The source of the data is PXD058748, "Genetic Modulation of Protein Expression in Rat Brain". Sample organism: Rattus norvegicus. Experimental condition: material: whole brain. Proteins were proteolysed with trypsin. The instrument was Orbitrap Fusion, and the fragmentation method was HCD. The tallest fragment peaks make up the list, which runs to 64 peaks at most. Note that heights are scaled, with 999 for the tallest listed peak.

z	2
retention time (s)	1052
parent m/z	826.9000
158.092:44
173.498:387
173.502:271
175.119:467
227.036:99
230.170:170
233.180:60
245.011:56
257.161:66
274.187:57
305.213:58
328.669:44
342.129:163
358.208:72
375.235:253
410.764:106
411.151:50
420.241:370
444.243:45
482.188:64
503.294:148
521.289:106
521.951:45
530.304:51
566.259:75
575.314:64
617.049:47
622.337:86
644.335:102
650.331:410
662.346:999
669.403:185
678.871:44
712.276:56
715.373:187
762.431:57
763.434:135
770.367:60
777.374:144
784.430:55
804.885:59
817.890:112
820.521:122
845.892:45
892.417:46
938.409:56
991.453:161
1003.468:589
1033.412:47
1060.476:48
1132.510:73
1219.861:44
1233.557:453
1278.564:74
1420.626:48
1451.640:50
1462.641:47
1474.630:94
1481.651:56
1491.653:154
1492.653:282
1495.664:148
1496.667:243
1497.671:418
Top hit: [TMTpro]-DTEPEDSAETVR
Match probability: 0.99
Alternatives: nothing close
Modified residues: a TMTpro tag on the N-terminus
Elemental formula: C61[13C]7H110N16[15N]2O29
Theoretical neutral mass: 1651.7862 Da
Precursor mass error: -0.4 ppm
Backbone bonds with an ion: 9 of 11
Protein match: Contactin-5 (Cntn5, P97527)
Residues whose order the peaks leave open: P4-E5, A8-E9
Fragment matches: 175.119 (y1 +R); 274.187 (y2 +V); 375.235 (y3 +T); 575.314 (y5 +AE); 662.346 (y6 +S); 777.374 (y7 +D); 1003.468 (y9 +PE); 1132.510 (y10 +E); 1233.557 (y11 +T); 420.241 (b1 +[TMTpro]-D); 521.289 (b2 +T); 650.331 (b3 +E); 991.453 (b6 +PED); 1278.564 (b9 +SAE); 158.092 (y1-NH3); 257.161 (y2-NH3); 358.208 (y3-NH3); 644.335 (y6-H2O); 1060.476 (b7-H2O); 622.337 (a3); 817.890 (prec-H2O²⁺); 342.129 (internal PED); 305.213 (intact tag)